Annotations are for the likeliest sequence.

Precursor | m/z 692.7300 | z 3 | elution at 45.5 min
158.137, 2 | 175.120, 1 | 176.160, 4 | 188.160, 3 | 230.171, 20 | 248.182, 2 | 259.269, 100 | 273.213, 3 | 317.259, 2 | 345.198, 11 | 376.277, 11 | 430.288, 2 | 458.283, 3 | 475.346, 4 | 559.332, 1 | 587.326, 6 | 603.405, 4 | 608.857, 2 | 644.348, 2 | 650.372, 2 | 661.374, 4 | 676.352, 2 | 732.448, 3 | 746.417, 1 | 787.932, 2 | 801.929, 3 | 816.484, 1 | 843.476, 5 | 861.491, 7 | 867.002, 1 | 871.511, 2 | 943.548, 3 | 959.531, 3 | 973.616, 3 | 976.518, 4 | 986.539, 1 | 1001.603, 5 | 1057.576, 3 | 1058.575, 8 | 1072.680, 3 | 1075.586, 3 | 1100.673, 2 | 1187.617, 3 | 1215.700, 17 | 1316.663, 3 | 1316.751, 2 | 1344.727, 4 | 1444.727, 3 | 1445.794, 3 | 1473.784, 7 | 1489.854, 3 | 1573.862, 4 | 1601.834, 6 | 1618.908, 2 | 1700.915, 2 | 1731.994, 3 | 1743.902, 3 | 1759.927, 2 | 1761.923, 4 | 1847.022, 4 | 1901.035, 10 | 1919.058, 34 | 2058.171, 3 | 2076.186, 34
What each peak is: y1 +K[TMT6plex] = 376.277; y2 +V = 475.346; y3 +Q = 603.405; y4 +E = 732.448; y5 +E = 861.491; y6 +D = 976.518; y7 +V = 1075.586; y9 +GK[TMT6plex] = 1489.854; y10 +E = 1618.908; y11 +L = 1731.994; b1 +[TMT6plex]-D = 345.198; b2 +L = 458.283; b3 +E = 587.326; b4 +G = 644.348; b5 +K[TMT6plex] = 1001.603; b6 +V = 1100.673; b7 +D = 1215.700; b9 +EE = 1473.784; b10 +Q = 1601.834; b11 +V = 1700.915; y5-H2O = 843.476; y7-H2O = 1057.576; a2 = 430.288; a3 = 559.332; a5 = 973.616; a6 = 1072.680; a9 = 1445.794; a10 = 1573.862; precursor = 2076.186; intact tag = 230.171
Match: [TMT6plex]-DLEGK[TMT6plex]VDEEQVK[TMT6plex] [firm]
Explained intensity: 45% | Cleavages seen: 11 of 11 | Protein: Chaperone protein DnaK (dnaK, P17820) | Taxon: Bacillus subtilis | Measured neutral mass: 2075.168 Da | Order not shown by the fragments: none

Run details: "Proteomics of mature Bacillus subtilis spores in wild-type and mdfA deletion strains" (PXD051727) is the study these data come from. Source species: Bacillus subtilis PY79. Recorded for this sample: strain: PY79; material: mature spores; extract: high pH reversed-phase peptide fraction; fraction: 1. Protein cleavage by trypsin. Spectrometer: Orbitrap Fusion.